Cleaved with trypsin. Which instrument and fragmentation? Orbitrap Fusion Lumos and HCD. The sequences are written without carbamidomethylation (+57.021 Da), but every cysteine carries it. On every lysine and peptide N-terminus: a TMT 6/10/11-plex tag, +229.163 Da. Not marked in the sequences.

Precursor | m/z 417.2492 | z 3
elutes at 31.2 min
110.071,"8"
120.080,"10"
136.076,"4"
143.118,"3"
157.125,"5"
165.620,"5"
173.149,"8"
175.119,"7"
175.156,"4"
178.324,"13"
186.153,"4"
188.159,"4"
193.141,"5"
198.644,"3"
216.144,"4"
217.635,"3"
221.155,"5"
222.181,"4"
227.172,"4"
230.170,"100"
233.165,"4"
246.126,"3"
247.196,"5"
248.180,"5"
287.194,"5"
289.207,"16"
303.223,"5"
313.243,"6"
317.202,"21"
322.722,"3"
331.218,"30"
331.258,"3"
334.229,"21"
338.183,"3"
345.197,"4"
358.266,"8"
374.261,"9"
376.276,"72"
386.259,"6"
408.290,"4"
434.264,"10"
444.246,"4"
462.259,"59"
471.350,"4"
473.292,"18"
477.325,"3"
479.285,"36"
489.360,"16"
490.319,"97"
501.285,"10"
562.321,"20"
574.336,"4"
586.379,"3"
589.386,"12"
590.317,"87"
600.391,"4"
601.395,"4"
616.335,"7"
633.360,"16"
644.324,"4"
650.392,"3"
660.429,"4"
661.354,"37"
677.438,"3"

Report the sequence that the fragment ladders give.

Precursor: m/z 417.2492; charge: 3+; neutral mass: 1248.726 Da.

y-ion series, C-terminus onward, starting at 19.018 (water plus a proton):
y1 376.276: +357.258 = K(+229.16)
y2 490.319: +114.043 = N
y3 589.386: +99.067 = V
y4 660.429: +71.043 = A
Taking the last y ion from MH+ leaves 589.30 = an unresolved gap

b series, reading in from the N-terminus, initial value a proton (1.007):
b1 331.218: +330.211 = T with the terminal +229.16
b2 462.259: +131.041 = M
b3 590.317: +128.058 = Q
b4 661.354: +71.037 = A
Gap from the last b ion to MH+ - H2O: 570.37 = an unresolved gap

The matching peptide is TMQAVNK; 1248.727 Da is its calculated mass.

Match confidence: secure, 98%
Peak assignments: 230.17 (tag ion) | 303.22 (a1) | 331.22 (b1) | 358.27 (y1-H2O) | 376.28 (y1) | 434.26 (a2) | 444.25 (b2-H2O) | 462.26 (b2) | 473.29 (y2-NH3) | 490.32 (y2) | 562.32 (a3) | 589.39 (y3) | 590.32 (b3) | 633.36 (a4) | 644.32 (b4-NH3) | 660.43 (y4) | 661.35 (b4)